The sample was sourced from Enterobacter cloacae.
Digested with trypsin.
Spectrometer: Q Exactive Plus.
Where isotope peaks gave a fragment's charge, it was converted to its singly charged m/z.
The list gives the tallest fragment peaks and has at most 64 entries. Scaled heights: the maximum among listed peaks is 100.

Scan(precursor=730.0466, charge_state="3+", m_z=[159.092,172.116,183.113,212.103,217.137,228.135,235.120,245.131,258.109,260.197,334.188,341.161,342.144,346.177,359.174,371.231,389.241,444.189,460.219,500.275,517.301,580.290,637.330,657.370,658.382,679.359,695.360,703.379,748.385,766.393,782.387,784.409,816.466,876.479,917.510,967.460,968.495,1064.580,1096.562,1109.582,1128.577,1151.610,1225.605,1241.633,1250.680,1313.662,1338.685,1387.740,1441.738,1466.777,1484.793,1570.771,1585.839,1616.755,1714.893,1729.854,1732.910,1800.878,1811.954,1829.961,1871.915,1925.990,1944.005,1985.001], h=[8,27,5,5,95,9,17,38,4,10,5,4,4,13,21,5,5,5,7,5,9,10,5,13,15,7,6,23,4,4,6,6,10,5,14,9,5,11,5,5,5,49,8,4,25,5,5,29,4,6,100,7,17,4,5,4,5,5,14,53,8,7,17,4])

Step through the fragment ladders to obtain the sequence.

Precursor m/z 730.0466 at 3+ works out to 2187.118 Da neutral mass.

From the C-terminus, the y series, with water plus one proton (19.018) as its origin:
y2 260.197: +241.179 = possibly K + L/I
y3 389.241: +129.044 = E
y4 517.301: +128.060 = Q
y5 703.379: +186.078 = W
y6 816.466: +113.087 = L/I
y7 917.510: +101.044 = T
y8 1064.580: +147.070 = F
y9 1151.610: +87.030 = S
y10 1250.680: +99.070 = V
y11 1387.740: +137.060 = H
y12 1484.793: +97.053 = P
y13 1585.839: +101.046 = T
y14 1732.910: +147.071 = F
y15 1829.961: +97.051 = P
y16 1944.005: +114.044 = N
Step from the last y ion to MH+: 244.12 = possibly F + P, or L/I + M

The b ions, taken from the N-terminus, build up from a proton (1.007):
b2 245.131: +244.124 = possibly F + P, or L/I + M
b3 359.174: +114.043 = N

From these steps alone: [244.124 Da]NPFTPHVSFTLWQE[241.179 Da]. L is written for L/I.

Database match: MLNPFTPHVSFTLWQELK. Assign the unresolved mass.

Gap 244.124 -> ML (244.125)
Gap 241.179 -> LK (241.179)
Peptide mass: 2187.119 Da (calculated).

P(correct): 99%
Peaks accounted for: y12 1484.793, a2 217.137, y15 1829.961, y9 1151.610, b2 245.131, y11 1387.740, y10 1250.680, y5 703.379, b3 359.174, y16 1944.005, y13 1585.839, int. PH 235.120, y15-H2O 1811.954, y7 917.510, int. PFT 346.177, y8 1064.580, y2 260.197, y6 816.466, int. PFTPH 580.290, int. LN 228.135, y4 517.301, immonium W 159.092, y16-H2O 1925.990, int. PFTPHV 679.359, int. NPFT 460.219, y12-H2O 1466.777, y3 389.241, y4-NH3 500.275, y3-H2O 371.231, y14 1732.910, y14-H2O 1714.893, int. PHV 334.188, int. WQE 444.189, int. NP 212.103, b3-H2O 341.161, int. QE 258.109